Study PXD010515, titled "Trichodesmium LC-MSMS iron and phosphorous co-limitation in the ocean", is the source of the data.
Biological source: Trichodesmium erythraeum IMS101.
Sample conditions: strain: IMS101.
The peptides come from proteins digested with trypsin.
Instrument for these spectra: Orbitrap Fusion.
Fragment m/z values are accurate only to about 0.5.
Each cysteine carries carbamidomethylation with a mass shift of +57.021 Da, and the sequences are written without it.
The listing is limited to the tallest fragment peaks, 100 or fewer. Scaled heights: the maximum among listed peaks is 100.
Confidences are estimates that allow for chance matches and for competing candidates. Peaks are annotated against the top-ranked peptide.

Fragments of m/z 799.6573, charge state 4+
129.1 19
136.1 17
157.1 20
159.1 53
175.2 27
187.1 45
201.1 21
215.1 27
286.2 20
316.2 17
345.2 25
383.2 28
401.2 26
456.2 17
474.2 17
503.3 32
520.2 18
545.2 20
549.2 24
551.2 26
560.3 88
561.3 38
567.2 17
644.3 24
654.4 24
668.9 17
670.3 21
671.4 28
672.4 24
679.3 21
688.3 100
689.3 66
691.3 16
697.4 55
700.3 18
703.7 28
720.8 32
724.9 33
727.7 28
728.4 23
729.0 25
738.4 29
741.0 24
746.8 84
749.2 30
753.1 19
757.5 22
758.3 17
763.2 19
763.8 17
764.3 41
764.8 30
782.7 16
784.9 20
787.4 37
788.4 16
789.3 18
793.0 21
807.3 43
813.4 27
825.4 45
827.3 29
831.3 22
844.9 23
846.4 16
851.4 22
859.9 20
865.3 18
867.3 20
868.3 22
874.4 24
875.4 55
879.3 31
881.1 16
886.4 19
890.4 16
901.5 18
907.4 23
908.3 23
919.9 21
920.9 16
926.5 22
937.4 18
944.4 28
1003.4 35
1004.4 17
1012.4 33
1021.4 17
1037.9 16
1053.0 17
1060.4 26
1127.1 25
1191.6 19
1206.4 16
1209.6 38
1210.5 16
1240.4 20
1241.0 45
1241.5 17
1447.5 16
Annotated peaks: Y immonium = 136.1, y1-H2O = 157.1, a2 = 159.1, y1 = 175.2, b2 = 187.1, b4-H2O = 383.2, b4 = 401.2, a5 = 474.2, y4 = 503.3, y5 = 560.3, y5 isotope = 561.3, y6-NH3 = 671.4, y6 = 688.3, y14++ = 746.8, y7 or b8 = 787.4, a9 = 846.4, y8 or b9 = 874.4, y9 = 1003.4, y9 isotope = 1004.4, y19++ = 1012.4, y24++ = 1241.0, b29++ = 1447.5
Match: SVLTTTIASADLGGRYPSSSDLESVQGSLQR
Estimated confidence: 99%
Mods: none
Molecular formula: C134H223N39O51
Precursor error: -1.7 ppm
Cleavages seen: 11 of 30
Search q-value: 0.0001
Species: Trichodesmium erythraeum
Measured neutral mass: 3194.600 Da
Stretches of unproven order: S1-V2, L3-T4, T5-I7, A8-L12, G13-P17, S18-L22, E23-V25, S28-L29